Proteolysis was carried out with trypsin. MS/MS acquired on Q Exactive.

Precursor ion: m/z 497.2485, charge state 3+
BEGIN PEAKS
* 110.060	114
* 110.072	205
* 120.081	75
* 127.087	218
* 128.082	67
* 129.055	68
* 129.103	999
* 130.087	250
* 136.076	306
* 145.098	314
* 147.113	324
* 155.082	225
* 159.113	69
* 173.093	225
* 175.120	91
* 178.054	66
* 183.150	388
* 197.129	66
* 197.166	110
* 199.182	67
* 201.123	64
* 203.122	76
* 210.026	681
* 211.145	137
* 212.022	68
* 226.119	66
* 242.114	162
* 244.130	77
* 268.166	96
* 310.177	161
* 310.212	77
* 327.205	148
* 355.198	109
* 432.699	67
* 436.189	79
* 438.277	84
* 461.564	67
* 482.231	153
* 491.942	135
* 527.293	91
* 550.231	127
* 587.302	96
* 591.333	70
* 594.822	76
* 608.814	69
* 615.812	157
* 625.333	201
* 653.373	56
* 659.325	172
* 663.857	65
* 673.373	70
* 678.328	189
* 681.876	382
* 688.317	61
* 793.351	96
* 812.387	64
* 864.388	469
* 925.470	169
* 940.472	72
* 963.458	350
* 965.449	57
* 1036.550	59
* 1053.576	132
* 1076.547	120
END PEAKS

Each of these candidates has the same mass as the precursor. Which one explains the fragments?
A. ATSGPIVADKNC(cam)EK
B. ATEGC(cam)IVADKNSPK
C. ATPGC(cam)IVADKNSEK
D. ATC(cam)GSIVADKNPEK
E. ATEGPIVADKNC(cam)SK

Answer: A

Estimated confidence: 0.99
Assigned peaks: y1-H2O at 129.10 | y1-NH3 at 130.09 | a2 at 145.10 | y1 at 147.11 | b2-H2O at 155.08 | b2 at 173.09 | b3-H2O at 242.11 | int GPI at 268.17 | int PIV at 310.21 | int SGPI at 355.20 | y7++ at 432.70 | y3 at 436.19 | y8++ at 482.23 | b6 at 527.29 | y4 at 550.23 | y10++ at 587.30 | y11++ at 615.81 | y12++ at 659.33 | y5 at 678.33 | y6 at 793.35 | y7 at 864.39 | y8 at 963.46 | b11-H2O at 1036.55 | y9 at 1076.55